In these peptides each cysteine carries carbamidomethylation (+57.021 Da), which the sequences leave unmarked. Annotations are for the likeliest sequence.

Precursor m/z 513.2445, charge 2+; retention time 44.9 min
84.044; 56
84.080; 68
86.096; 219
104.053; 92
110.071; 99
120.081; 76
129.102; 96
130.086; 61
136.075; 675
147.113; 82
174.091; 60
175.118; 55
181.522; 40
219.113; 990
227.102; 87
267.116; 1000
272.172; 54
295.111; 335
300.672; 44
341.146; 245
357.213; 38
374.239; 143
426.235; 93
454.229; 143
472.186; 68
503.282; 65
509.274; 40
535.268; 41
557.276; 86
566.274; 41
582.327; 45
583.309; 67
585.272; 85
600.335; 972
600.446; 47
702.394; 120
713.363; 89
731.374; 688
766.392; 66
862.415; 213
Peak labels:
- 84.04: Imm-E-H2O
- 84.08: Imm-K-NH3
- 86.10: Imm-L/I
- 104.05: Imm-M
- 129.10: y1-H2O
- 130.09: y1-NH3
- 136.08: Imm-Y
- 147.11: y1
- 227.10: PE internal
- 267.12: a2
- 295.11: b2
- 300.67: y5++
- 341.15: PEN internal
- 357.21: y3-NH3
- 374.24: y3
- 454.23: PENL internal
- 472.19: MPEN internal
- 503.28: y4
- 582.33: y5-H2O
- 583.31: y5-NH3
- 600.34: y5
- 713.36: y6-H2O
- 731.37: y6
- 862.42: y7
Candidate: YMMPENLK
Conf.: near certain
Formula: C45H72N10O13S2
Monoisotopic mass: 1024.4722 Da
Share of listed intensity explained: 74%
Protein: Eukaryotic translation initiation factor 3 subunit K (TGME49_262040, A0A125YTI0)
Location: 254-261
Precursor neutral mass: 1024.474 Da
Residues whose order the peaks leave open: N6-L7

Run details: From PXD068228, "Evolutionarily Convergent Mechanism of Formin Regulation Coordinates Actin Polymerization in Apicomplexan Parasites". Sample origin: Toxoplasma gondii ME49. Sample details: strain: ME49; extract: in-gel tryptic digest. The digestion used trypsin. Mass spectrometer: Orbitrap Eclipse.